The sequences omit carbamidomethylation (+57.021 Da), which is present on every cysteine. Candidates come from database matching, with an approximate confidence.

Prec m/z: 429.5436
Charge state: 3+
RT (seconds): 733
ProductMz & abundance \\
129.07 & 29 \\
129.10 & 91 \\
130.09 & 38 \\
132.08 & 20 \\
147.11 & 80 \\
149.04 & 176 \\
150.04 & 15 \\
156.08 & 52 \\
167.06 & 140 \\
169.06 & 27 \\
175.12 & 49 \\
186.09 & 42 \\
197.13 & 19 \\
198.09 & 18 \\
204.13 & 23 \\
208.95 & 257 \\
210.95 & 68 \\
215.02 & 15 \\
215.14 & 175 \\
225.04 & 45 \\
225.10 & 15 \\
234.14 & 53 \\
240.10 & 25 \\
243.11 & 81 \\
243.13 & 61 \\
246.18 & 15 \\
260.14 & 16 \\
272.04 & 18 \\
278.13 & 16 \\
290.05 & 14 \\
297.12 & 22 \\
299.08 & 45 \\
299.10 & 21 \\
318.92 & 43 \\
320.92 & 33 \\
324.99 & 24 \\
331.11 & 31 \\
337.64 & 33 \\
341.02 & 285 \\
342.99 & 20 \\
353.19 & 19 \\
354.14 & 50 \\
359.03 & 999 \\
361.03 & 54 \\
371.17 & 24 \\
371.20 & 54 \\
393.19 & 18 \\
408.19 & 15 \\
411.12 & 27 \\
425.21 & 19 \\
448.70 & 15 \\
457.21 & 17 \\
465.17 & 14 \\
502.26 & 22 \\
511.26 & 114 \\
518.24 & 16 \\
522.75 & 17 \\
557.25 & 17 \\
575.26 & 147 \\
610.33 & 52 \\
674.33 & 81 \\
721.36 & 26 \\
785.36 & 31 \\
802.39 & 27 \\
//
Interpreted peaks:
147.11	y1 +K
234.14	y2 +S
371.20	y3 +H
518.24	y4 +M(ox)
575.26	y5 +G
674.33	y6 +V
802.39	y7 +Q
522.75	y10^2+ +GGQ
243.13	b2 +LE
129.10	y1-H2O
130.09	y1-NH3
353.19	y3-H2O
511.26	y5-CH4SO
557.25	y5-H2O
610.33	y6-CH4SO
785.36	y7-NH3
393.19	y7-NH3^2+
457.21	y8-NH3^2+
215.14	a2
243.11	internal GGQ
371.17	internal GGQQ
First choice: LEGGQQVGM(ox)HSK - 0.99
PTMs: oxidation on M9
Calculated mass: 1285.6085 Da
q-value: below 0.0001
From protein: Serine/threonine-protein kinase Nek9 (NEK9, Q8TD19)
Protein positions: 934-945
Species: Homo sapiens
Residues the ladder does not order: L1-E2, G3-Q5

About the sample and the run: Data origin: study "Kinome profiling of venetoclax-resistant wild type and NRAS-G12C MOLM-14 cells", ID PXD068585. Sample origin: Homo sapiens. Protease: trypsin. Instrument: Q Exactive HF (fragmentation by HCD).